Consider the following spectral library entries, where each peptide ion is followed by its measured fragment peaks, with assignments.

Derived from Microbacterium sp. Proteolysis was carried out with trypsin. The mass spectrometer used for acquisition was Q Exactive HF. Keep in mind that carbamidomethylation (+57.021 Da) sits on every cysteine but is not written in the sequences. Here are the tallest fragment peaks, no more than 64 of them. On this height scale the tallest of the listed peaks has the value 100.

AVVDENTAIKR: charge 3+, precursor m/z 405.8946
[
1) 84.0815 | 4 [imm(K-NH3)]
2) 86.0972 | 3 [imm(L/I)]
3) 102.0554 | 3 [imm(E)]
4) 110.0716 | 16
5) 129.1025 | 10
6) 136.0757 | 2
7) 143.1180 | 100 [a(2)]
8) 143.1309 | 3
9) 169.0965 | 6
10) 171.1128 | 27 [b(2)]
11) 171.1496 | 8
12) 175.1187 | 21 [y(1)]
13) 187.1074 | 12 [internal VD-CO]
14) 215.1031 | 16 [internal VD]
15) 217.0820 | 9 [internal DE-CO]
16) 245.0767 | 11 [internal DE]
17) 285.1353 | 3
18) 302.5641 | 2
19) 303.2136 | 8 [y(2)]
20) 416.3000 | 8 [y(3)]
21) 417.2458 | 3
22) 473.7499 | 7 [y(8)++]
23) 487.3354 | 14 [y(4)]
24) 488.2801 | 4
25) 523.2871 | 6 [y(9)++]
26) 559.3192 | 3
27) 588.3809 | 17 [y(5)]
28) 685.4014 | 2 [y(6)-NH3]
29) 702.4241 | 18 [y(6)]
30) 813.4529 | 2 [y(7)-H2O]
31) 831.4731 | 12 [y(7)]
32) 929.4784 | 3 [y(8)-NH3]
33) 946.4977 | 17 [y(8)]
]
Estimated probability: 99%

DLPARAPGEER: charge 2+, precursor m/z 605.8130
[
1) 175.1193 | 67 [y(1)]
2) 201.1235 | 47 [a(2)]
3) 213.4733 | 14
4) 304.1616 | 100 [y(2)]
5) 483.2446 | 14 [y(9)-NH3++]
6) 491.7509 | 11 [y(9)++]
7) 548.2994 | 96 [y(10)++]
8) 587.2758 | 11 [y(5)]
9) 658.3149 | 19 [y(6)]
10) 792.4377 | 15
11) 907.4554 | 45 [b(9)]
12) 965.4766 | 12 [y(9)-NH3]
13) 1036.5082 | 11 [b(10)]
]
Estimated probability: 99%

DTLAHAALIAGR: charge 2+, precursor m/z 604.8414
[
1) 86.0971 | 31 [imm(L/I)]
2) 110.0714 | 57 [imm(H)]
3) 212.2691 | 31
4) 217.0822 | 21 [b(2)]
5) 303.1783 | 20 [y(3)]
6) 312.1548 | 18 [b(3)-H2O]
7) 600.3840 | 54 [y(6)]
8) 671.4202 | 100 [y(7)]
9) 808.4803 | 82 [y(8)]
10) 879.5131 | 30 [y(9)]
]
Estimated probability: 99%